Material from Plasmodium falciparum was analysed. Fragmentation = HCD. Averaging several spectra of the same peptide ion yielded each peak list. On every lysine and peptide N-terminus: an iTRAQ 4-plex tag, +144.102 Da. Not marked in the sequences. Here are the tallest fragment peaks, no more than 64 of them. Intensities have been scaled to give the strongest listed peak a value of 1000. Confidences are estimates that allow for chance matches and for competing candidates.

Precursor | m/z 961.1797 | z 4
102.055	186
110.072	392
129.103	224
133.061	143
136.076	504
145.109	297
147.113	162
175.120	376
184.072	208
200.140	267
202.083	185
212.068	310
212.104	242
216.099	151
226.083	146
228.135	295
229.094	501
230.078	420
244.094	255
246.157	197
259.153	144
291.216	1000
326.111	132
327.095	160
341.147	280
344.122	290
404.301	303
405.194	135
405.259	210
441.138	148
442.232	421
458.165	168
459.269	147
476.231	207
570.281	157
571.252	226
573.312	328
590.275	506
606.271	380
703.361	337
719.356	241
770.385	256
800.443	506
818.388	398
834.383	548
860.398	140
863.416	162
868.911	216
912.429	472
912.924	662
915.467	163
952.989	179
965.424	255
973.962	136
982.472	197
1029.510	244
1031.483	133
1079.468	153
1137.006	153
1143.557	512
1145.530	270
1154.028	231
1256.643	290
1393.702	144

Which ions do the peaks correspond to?
102.055: imm E
110.072: imm H
145.109: cleaved tag
175.120: y1
246.157: y2
344.122: int(NND)
405.194: b2
458.165: int(NNDN)
459.269: y4
476.231: b3
573.312: y5
590.275: b4
703.361: b5
800.443: y7
818.388: b6
860.398: y15-17^2+
868.911: y15^2+
915.467: y8
965.424: b7
973.962: y17-17^2+
982.472: y17^2+
1029.510: y9
1031.483: y18-17^2+
1079.468: b8
1143.557: y10
1154.028: y20^2+
1256.643: y11
1393.702: y12

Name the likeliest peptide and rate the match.
- MEANLDM[Oxidation]NNDNINNDNINNDHLNNDNINNVAR (prob. 0.98)

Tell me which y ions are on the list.
y1, y2, y4, y5, y7, y8, y9, y10, y11, y12, y15, y17 and y20.

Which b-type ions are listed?
b2, b3, b4, b5, b6, b7 and b8.